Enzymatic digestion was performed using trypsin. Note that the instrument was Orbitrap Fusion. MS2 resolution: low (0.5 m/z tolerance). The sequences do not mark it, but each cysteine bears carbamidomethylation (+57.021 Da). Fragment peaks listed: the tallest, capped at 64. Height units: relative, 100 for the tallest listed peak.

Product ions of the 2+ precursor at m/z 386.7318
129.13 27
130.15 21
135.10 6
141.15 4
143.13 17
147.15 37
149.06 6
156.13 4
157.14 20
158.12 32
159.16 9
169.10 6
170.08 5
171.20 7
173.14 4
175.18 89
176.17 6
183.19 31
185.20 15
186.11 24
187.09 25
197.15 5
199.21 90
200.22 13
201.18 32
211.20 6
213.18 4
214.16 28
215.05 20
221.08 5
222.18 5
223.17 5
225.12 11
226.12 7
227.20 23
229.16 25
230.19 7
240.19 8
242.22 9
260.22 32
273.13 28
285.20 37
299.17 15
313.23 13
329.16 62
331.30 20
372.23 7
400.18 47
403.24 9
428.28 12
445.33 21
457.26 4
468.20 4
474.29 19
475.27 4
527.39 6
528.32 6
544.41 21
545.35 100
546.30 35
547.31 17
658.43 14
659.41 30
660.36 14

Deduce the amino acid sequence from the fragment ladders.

The neutral mass of the precursor (m/z 386.7318, 2+) is 771.449 Da.

From a start of water plus a proton (19.018), the y ions read from the C-terminal end:
y1 147.15: +128.13 = K/Q
y2 260.22: +113.07 = L/I
y3 331.30: +71.08 = A
y4 445.33: +114.03 = N
y5 544.41: +99.08 = V
y6 659.41: +115.00 = D
MH+ exceeds the last y ion by 113.05, corresponding to L/I

For the matched peptide, LDVNALK, the calculated mass is 771.449 Da. Caveat: nothing in these steps tells L from I or K from Q.

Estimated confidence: confident
Assignments:
- 129.13: y1-H2O
- 147.15: y1
- 201.18: a2
- 211.20: b2-H2O
- 223.17: y4(2+)
- 229.16: b2
- 242.22: y2-H2O
- 260.22: y2
- 313.23: y3-H2O
- 331.30: y3
- 428.28: y4-NH3
- 445.33: y4
- 527.39: y5-NH3
- 544.41: y5
- 659.41: y6
- 660.36: y6+i